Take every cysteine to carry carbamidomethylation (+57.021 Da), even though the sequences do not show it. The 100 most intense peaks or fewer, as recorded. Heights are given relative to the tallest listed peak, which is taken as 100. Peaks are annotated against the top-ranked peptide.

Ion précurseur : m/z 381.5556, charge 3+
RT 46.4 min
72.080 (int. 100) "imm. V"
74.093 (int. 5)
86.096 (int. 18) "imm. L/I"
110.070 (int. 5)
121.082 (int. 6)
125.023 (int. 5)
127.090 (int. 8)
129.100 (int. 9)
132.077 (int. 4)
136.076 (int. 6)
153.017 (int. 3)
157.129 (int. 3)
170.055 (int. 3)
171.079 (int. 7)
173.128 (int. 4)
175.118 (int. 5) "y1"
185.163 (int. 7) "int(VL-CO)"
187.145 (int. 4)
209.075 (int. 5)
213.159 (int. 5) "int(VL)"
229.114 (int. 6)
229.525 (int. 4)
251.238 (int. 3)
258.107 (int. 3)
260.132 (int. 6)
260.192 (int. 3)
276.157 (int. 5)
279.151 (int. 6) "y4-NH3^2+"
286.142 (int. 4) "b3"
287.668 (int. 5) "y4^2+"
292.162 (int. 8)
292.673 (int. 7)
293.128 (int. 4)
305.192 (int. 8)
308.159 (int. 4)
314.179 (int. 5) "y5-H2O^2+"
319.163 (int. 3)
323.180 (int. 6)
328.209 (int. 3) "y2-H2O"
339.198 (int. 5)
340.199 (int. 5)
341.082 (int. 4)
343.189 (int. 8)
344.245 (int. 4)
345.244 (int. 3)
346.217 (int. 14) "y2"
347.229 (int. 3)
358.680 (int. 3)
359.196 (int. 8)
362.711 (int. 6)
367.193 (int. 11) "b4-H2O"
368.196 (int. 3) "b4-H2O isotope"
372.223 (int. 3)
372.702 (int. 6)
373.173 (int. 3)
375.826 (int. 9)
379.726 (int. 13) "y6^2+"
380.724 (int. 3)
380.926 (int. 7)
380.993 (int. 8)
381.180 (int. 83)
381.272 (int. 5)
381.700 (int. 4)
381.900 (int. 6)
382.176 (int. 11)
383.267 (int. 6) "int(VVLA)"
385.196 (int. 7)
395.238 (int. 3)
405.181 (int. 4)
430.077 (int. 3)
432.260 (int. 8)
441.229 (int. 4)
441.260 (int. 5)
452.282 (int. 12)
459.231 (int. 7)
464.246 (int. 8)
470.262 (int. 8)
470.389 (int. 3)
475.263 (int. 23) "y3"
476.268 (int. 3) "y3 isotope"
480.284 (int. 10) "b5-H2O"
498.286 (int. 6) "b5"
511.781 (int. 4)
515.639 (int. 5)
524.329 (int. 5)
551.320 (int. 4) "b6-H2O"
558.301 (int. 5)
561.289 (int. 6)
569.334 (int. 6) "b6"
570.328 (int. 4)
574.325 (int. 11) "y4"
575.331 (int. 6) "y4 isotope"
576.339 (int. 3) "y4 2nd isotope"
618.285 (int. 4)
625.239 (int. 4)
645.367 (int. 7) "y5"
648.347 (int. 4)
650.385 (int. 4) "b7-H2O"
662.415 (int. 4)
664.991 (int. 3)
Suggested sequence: EGVVLAVEK(+43.01)R, strong, 90%
Elemental formula: C49H87N15O16
Monoisotopic mass: 1141.6455 Da
Precursor mass error: -0.5 ppm
Backbone bonds with an ion: 7 of 9
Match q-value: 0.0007
Observed mass: 1141.645 Da

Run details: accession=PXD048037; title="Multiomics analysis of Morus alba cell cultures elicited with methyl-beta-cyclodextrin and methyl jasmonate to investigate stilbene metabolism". The biological source of the sample is Morus alba. Sample conditions: material: suspension culture cells; extract: total protein, phenol extraction, tryptic digest. Protein digestion was performed with trypsin. Precursors were fragmented using CID; instrument: 6550 iFunnel Q-TOF LC/MS.